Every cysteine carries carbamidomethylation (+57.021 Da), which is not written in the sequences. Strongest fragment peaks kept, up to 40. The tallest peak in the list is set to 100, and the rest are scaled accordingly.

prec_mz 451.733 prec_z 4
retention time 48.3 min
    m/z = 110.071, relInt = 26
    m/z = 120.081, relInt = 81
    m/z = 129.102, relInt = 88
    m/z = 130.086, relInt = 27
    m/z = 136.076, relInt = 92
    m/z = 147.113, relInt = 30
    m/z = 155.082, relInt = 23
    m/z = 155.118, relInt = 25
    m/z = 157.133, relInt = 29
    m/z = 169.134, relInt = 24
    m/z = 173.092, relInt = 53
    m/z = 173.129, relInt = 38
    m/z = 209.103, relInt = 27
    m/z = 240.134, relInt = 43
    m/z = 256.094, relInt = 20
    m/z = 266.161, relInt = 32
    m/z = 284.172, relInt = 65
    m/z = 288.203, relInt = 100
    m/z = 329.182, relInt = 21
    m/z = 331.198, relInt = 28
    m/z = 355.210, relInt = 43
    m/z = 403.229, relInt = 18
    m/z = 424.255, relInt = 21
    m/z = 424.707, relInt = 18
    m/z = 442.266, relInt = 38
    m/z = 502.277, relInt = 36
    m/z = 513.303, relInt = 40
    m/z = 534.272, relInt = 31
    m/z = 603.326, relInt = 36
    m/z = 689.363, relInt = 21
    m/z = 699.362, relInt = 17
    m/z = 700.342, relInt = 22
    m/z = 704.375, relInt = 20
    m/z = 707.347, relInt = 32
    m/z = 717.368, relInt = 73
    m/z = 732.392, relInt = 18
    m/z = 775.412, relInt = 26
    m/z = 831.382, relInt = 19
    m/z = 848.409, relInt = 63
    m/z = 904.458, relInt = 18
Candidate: AEKLAADGTVMNTFAHK
Probability: 99%
Formula: C78H126N22O25S
Monoisotopic mass: 1802.8985 Da
Explained intensity: 59%
Bonds covered: 11 of 16
Protein match: Heat shock protein beta-7 (HSPB7, Q9UBY9)
Residues: 109-125
Taxon: Homo sapiens
Order not shown by the fragments: A1-K3, A6-D7, G8-V10
Identified fragments: imm(H) (110.07), imm(F) (120.08), y1-18 (129.10), y1-17 (130.09), y1 (147.11), a2 (173.09), int AH (209.10), y2-18 (266.16), y2 (284.17), b3 (329.18), y3 (355.21), b4-18 (424.26), y7^2+ (424.71), b4 (442.27), y4 (502.28), b5 (513.30), y5 (603.33), b7 (699.36), y6-17 (700.34), y6 (717.37), y7-17 (831.38), y7 (848.41)

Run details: Origin (species): Homo sapiens. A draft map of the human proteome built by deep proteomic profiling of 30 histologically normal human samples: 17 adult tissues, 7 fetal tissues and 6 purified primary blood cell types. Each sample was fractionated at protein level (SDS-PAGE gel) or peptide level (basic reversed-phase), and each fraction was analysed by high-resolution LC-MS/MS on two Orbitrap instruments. The sample: clinical group: histologically normal; time: adult; material: gallbladder; extract: basic reversed-phase peptide fractionation; method: basic reversed-phase fractionation, LTQ Orbitrap Elite; fraction: 08. Proteolysis was carried out with trypsin. Fragmentation | HCD.